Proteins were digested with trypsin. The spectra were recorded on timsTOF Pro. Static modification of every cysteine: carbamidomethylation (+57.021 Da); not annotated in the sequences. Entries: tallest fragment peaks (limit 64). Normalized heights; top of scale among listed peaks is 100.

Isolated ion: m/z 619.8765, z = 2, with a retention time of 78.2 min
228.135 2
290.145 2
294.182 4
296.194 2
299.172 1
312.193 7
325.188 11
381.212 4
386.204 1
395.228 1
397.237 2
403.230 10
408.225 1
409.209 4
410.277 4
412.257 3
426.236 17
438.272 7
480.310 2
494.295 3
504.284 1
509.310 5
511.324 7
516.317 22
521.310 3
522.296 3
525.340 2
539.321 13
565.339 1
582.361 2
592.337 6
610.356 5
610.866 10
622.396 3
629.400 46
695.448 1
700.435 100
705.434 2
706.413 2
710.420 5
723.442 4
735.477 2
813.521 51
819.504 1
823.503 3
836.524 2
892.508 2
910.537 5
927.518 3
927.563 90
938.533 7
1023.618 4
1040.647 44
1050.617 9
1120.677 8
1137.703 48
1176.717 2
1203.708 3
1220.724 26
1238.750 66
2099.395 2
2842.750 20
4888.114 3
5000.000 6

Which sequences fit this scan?
TPLNLALILDR (confidence 99%)

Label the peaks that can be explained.
- internal-LN, 228.135
- y2, 290.145
- b3-H2O, 294.182
- internal-NLA, 299.172
- b3, 312.193
- internal-PLN, 325.188
- y3-NH3, 386.204
- y3, 403.230
- b4-H2O, 408.225
- b4-NH3, 409.209
- internal-LNLA, 412.257
- b4, 426.236
- internal-PLNL, 438.272
- internal-PLNLA, 509.310
- a5, 511.324
- y4, 516.317
- b5-H2O, 521.310
- b5-NH3, 522.296
- b5, 539.321
- a6, 582.361
- b6, 610.356
- internal-PLNLAL, 622.396
- y5, 629.400
- a7, 695.448
- y6, 700.435
- b7-H2O, 705.434
- b7-NH3, 706.413
- b7, 723.442
- y7, 813.521
- b8-NH3, 819.504
- b8, 836.524
- y8-NH3, 910.537
- y8, 927.563
- y9-NH3, 1023.618
- y9, 1040.647
- y10-NH3, 1120.677
- y10, 1137.703
- precursor, 1238.750

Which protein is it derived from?
VWFA domain-containing protein (EDS130_LOCUS9209, A0A814JT16, Adineta ricciae), residues 47 to 57.